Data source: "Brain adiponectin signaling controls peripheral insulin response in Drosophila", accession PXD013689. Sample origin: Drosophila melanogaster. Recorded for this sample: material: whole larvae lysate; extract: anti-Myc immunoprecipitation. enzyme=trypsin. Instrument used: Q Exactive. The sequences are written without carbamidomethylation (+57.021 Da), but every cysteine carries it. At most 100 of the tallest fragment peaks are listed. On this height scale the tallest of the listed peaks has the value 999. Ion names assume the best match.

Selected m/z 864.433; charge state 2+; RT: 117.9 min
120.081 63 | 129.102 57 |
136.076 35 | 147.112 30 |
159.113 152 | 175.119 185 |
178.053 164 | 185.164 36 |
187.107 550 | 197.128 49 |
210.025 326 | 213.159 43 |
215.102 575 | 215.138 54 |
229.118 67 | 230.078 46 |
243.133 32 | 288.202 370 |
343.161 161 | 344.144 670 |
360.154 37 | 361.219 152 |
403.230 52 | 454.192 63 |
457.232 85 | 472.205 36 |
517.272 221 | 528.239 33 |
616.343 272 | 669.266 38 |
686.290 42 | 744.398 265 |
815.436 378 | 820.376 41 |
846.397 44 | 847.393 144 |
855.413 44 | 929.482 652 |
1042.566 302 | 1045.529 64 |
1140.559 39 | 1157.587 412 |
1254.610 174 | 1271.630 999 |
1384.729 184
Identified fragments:
175.119	y1 +R
288.202	y2 +L
403.230	y3 +D
517.272	y4 +N
616.343	y5 +V
744.398	y6 +Q
815.436	y7 +A
929.482	y8 +N
1042.566	y9 +L
1157.587	y10 +D
1271.630	y11 +N
1384.729	y12 +I
215.102	b2 +DV
344.144	b3 +E
457.232	b4 +I
686.290	b6 +ND
1140.559	y10-NH3
1254.610	y11-NH3
669.266	b6-NH3
187.107	a2
215.138	internal-EI-CO
229.118	internal-VE
230.078	internal-ND
243.133	internal-EI
343.161	internal-IND
472.205	internal-EIND
Likeliest peptide: DVEINDLNAQVNDLR [99%]
Modified residues: none
Formula: C71H118N22O28
Monoisotopic mass: 1726.8486 Da
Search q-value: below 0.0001
Neutral mass: 1726.851 Da